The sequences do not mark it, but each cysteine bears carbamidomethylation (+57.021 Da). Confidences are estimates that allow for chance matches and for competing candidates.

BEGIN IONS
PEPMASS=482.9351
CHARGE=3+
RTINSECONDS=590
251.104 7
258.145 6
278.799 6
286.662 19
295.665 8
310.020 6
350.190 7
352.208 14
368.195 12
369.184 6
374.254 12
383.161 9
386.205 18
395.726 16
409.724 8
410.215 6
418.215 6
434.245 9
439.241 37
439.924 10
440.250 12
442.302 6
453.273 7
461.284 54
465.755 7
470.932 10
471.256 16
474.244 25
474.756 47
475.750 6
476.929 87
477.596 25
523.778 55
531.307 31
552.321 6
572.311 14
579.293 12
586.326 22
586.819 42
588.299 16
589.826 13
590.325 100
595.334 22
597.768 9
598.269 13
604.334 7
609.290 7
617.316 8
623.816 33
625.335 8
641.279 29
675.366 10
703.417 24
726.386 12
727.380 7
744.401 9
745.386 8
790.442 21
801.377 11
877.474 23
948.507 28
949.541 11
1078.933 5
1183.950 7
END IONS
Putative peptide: EKQIASSIESAKR (confident, 99%)
Mass error: -0.2 ppm; Share of listed intensity explained: 62%; Protein: ATP synthase subunit b (atpF, Q1DF98); Precursor neutral mass: 1445.783 Da
Annotated peaks: 374.254 y3 +AKR; 461.284 y4 +S; 590.325 y5 +E; 295.665 y5^2; 703.417 y6 +I; 352.208 y6^2; 790.442 y7 +S; 395.726 y7^2; 877.474 y8 +S; 439.241 y8^2; 948.507 y9 +A; 474.756 y9^2; 531.307 y10^2 +I; 595.334 y11^2 +Q; 439.924 y12^3 +K; 258.145 b2 +EK; 386.205 b3 +Q; 744.401 b7; 572.311 y5-H2O; 286.662 y5-H2O^2; 465.755 y9-H2O^2; 586.326 y11-H2O^2; 586.819 y11-NH3^2; 368.195 b3-H2O; 369.184 b3-NH3; 552.321 b5-H2O; 726.386 b7-H2O; 476.929 precursor-H2O^3

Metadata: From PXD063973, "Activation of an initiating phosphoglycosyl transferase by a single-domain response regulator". Source species: Myxococcus xanthus DK 1622. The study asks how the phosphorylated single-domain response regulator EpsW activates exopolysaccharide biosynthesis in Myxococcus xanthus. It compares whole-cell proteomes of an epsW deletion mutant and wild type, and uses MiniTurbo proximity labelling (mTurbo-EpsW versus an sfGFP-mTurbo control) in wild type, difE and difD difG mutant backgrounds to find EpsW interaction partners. The sample: strain: DK1622 background; material: cells. Proteins were subjected to digestion with trypsin. The fragmentation method was HCD, and the measurements were made on Orbitrap Exploris 480.